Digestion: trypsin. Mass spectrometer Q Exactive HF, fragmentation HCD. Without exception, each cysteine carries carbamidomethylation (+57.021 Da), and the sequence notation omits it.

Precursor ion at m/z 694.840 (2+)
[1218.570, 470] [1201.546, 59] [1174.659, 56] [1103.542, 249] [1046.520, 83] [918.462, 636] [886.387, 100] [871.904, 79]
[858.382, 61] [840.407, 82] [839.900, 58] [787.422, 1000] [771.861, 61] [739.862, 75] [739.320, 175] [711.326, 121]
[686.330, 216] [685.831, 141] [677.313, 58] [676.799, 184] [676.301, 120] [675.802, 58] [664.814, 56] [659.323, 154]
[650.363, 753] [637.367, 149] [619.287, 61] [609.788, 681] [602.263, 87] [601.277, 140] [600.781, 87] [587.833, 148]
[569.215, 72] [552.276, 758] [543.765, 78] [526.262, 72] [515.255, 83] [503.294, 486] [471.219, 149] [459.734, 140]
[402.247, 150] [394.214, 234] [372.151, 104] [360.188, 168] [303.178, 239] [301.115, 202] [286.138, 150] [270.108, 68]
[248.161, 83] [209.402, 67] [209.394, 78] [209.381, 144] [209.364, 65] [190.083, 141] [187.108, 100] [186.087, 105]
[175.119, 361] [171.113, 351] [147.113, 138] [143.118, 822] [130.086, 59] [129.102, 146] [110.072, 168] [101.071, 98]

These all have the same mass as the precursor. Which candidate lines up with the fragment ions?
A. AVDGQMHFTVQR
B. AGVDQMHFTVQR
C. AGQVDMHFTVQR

Choose A, AVDGQMHFTVQR.

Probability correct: 0.99
Peak identities:
mz,ion
101.071,imm. Q
110.072,imm. H
143.118,a2+
171.113,b2+
175.119,y1+
186.087,internal-GQ
286.138,b3+
301.115,internal-DGQ
303.178,y2+
394.214,y6++
402.247,y3+
459.734,y7++
471.219,b5+
503.294,y4+
515.255,y8-NH3++
552.276,y9++
600.781,y10-H2O++
601.277,y10-NH3++
602.263,b6+
609.788,y10++
650.363,y5+
659.323,y11++
685.831,precursor-H2O++
686.330,precursor-NH3++
711.326,a7+
739.320,b7+
787.422,y6+
886.387,b8+
918.462,y7+
1046.520,y8+
1103.542,y9+
1201.546,y10-NH3+
1218.570,y10+